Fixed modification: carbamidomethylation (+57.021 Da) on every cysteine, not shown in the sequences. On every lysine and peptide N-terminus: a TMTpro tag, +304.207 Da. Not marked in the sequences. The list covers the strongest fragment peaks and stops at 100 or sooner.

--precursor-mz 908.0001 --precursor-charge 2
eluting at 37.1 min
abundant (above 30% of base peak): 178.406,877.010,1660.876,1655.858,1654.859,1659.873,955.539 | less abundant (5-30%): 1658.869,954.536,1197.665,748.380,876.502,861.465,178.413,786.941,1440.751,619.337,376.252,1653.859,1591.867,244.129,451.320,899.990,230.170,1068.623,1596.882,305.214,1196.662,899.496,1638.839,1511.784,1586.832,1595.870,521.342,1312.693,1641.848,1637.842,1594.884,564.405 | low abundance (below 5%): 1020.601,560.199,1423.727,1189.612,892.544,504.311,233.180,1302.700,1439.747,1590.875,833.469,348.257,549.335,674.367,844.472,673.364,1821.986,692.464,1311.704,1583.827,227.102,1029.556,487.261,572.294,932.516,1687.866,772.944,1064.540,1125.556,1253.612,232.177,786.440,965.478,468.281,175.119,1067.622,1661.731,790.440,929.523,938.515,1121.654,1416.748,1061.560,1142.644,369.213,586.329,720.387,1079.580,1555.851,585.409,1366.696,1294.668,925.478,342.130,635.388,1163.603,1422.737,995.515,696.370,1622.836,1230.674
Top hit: AQDEIPALSVSRPQ [0.99]
Elemental formula: C72[13C]7H132N20[15N]2O26 | Calculated monoisotopic mass: 1813.9859 Da | Precursor mass error: -0.1 ppm | Explained intensity: 24% | Cleavages seen: 10 of 13 | Protein: 26S proteasome regulatory subunit 6B (PSMC4, P43686) | Position in protein: 11-24 | Taxon: Homo sapiens | Stretches of unproven order: P6-A7, S11-R12, P13-Q14
Assigned peaks: 244.129 [y2], 487.261 [y4], 586.329 [y5], 673.364 [y6], 786.440 [y7], 954.536 [y9], 1067.622 [y10], 1196.662 [y11], 1311.704 [y12], 1439.747 [y13], 720.387 [y13(2+)], 376.252 [b1], 504.311 [b2], 619.337 [b3], 748.380 [b4], 861.465 [b5], 1029.556 [b7], 1142.644 [b8], 227.102 [y2-NH3], 1294.668 [y12-NH3], 1422.737 [y13-NH3], 348.257 [a1], 833.469 [a5], 899.496 [p-NH3(2+)], 305.214 [whole tag], 899.990 [p-NH3(2+) iso1], 955.539 [y9 iso1]

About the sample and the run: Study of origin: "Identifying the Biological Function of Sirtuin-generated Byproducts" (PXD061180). Species: Homo sapiens. Proteolysis was carried out with trypsin. Mass spectrometer Orbitrap Fusion Lumos, fragmentation HCD.